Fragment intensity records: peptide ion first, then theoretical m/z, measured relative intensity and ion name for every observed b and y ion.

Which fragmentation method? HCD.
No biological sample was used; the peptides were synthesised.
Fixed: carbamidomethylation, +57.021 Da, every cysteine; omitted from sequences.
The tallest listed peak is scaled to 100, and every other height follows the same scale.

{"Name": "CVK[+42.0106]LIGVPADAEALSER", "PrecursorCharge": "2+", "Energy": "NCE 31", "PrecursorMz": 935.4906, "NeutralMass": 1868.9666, "ms2": [[175.119, 5, "y1"], [260.106, 4, "b2"], [430.212, 61, "b3"], [543.296, 23, "b4"], [656.380, 4, "b5"], [713.401, 3, "b6"], [775.394, 14, "y7"], [1058.511, 100, "y10"], [1157.580, 4, "y11"], [1214.601, 80, "y12"], [1327.685, 38, "y13"], [1440.769, 19, "y14"]]}

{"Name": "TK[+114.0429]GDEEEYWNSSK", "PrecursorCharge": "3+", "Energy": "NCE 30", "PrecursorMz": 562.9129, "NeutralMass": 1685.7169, "ms2": [[147.113, 18, "y1"], [234.145, 12, "y2"], [311.153, 5, "y5²⁺"], [321.177, 26, "y3"], [323.146, 3, "b5²⁺"], [344.193, 13, "b2"], [387.667, 4, "b6²⁺"], [392.685, 16, "y6²⁺"], [435.220, 53, "y4"], [516.241, 11, "b4"], [621.299, 100, "y5"], [645.284, 38, "b5"], [774.326, 46, "b6"], [784.362, 78, "y6"], [903.369, 42, "b7"], [913.405, 23, "y7"], [1042.448, 3, "y8"], [1066.432, 8, "b8"]]}

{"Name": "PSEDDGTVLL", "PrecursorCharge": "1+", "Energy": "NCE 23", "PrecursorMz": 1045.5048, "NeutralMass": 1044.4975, "ms2": [[314.135, 5, "b3"], [429.162, 25, "b4"], [544.189, 45, "b5"], [617.350, 3, "y6"], [702.258, 29, "b7"], [732.377, 2, "y7"], [801.326, 99, "b8"], [861.420, 3, "y8"], [914.410, 100, "b9"], [948.452, 1, "y9"]]}

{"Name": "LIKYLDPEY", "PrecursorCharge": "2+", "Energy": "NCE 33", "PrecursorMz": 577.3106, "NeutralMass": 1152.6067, "ms2": [[182.081, 100, "y1"], [227.175, 16, "b2"], [311.124, 6, "y2"], [355.270, 8, "b3"], [373.726, 5, "b6²⁺"], [408.177, 52, "y3"], [422.252, 4, "b7²⁺"], [518.334, 27, "b4"], [523.203, 15, "y4"], [631.418, 23, "b5"], [746.445, 52, "b6"], [799.351, 2, "y6"], [843.497, 4, "b7"], [927.446, 48, "y7"], [972.540, 28, "b8"], [1040.530, 6, "y8"]]}

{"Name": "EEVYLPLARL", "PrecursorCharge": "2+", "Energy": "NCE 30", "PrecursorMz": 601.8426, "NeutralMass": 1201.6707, "ms2": [[259.092, 29, "b2"], [285.192, 8, "y5²⁺"], [288.203, 2, "y2"], [341.734, 2, "y6²⁺"], [358.161, 15, "b3"], [359.240, 2, "y3"], [472.324, 2, "y4"], [521.224, 4, "b4"], [569.377, 100, "y5"], [634.308, 1, "b5"], [682.461, 26, "y6"], [845.524, 37, "y7"], [944.593, 15, "y8"]]}

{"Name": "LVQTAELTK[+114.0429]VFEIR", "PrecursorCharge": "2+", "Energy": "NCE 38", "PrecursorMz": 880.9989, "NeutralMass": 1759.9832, "ms2": [[175.119, 52, "y1"], [213.160, 36, "b2"], [288.203, 82, "y2"], [341.218, 25, "b3"], [417.246, 22, "y3"], [442.266, 7, "b4"], [513.303, 3, "b5"], [564.314, 50, "y4"], [663.382, 55, "y5"], [905.520, 57, "y6"], [1006.568, 100, "y7"], [1119.652, 88, "y8"], [1248.695, 81, "y9"], [1319.732, 76, "y10"], [1420.779, 71, "y11"], [1548.838, 25, "y12"]]}